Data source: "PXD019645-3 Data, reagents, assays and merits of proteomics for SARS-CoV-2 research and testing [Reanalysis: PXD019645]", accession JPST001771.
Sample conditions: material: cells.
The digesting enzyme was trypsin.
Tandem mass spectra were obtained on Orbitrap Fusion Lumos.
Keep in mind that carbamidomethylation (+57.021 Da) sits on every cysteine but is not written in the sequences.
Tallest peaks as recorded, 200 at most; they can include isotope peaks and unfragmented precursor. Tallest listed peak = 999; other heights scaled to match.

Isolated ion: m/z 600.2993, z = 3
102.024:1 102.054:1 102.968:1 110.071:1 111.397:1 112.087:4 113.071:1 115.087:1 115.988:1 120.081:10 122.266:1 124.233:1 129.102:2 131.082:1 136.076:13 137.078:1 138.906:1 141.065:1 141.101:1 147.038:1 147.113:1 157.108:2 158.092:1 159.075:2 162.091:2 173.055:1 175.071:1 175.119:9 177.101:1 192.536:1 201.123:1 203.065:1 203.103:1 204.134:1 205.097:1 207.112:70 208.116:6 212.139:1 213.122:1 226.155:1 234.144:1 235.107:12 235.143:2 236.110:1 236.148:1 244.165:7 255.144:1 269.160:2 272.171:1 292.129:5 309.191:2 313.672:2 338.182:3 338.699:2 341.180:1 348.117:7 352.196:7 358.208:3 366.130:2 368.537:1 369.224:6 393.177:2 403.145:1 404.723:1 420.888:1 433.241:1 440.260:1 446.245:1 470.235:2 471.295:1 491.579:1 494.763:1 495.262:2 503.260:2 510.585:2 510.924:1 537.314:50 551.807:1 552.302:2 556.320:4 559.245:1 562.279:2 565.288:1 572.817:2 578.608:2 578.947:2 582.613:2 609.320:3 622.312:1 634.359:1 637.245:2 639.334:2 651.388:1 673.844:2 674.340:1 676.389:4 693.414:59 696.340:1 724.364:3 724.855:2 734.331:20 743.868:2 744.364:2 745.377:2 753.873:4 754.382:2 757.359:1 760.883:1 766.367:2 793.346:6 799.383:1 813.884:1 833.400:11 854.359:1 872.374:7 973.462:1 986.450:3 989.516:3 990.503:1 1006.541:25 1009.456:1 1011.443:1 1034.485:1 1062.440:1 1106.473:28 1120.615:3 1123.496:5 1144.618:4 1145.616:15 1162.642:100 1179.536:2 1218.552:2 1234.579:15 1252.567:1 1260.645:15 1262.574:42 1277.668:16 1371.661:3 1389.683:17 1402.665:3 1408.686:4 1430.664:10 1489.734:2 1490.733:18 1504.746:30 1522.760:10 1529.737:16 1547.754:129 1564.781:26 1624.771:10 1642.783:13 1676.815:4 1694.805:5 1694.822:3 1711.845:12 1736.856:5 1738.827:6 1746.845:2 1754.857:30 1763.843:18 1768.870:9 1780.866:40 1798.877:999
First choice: SFGTEDRPTDRPAPPR (99%)
Monoisotopic mass: 1797.8758 Da
Explained intensity: 82%
Cleavages seen: 14 of 15
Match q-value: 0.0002
Measured neutral mass: 1797.876 Da
Order not shown by the fragments: P8-T9
What each peak is: imm(E) = 102.05, imm(R-17) = 112.09, imm(F) = 120.08, y1-18 = 157.11, y1-17 = 158.09, y1 = 175.12, a2 = 207.11, a2 isotope = 208.12, b2 = 235.11, b2 isotope = 236.11, y2-17 = 255.14, y5^2+ = 269.16, y2 = 272.17, b3 = 292.13, y6-17^2+ = 338.70, y3-17 = 352.20, y3 = 369.22, b4 = 393.18, int GTED = 403.15, y7^2+ = 404.72, y4 = 440.26, y8-18^2+ = 446.25, int DRPT = 470.24, y9-17^2+ = 495.26, y13^3+ = 503.26, y5 = 537.31, y10-18^2+ = 572.82, b6 = 637.25, y11^2+ = 639.33, y6-17 = 676.39, y6 = 693.41, y13-18^2+ = 745.38, b7 = 793.35, y9-17 = 989.52, y9 = 1006.54, b10 = 1106.47, y10-17 = 1145.62, y10 = 1162.64, a11 = 1234.58, y11-17 = 1260.65, b11 = 1262.57, y11 = 1277.67, y12-17 = 1389.68, a13 = 1402.67, b13 = 1430.66, y13-17 = 1490.73, y14-17 = 1547.75, y14 = 1564.78, b15 = 1624.77, y15-17 = 1694.82, y15 = 1711.85, p = 1798.88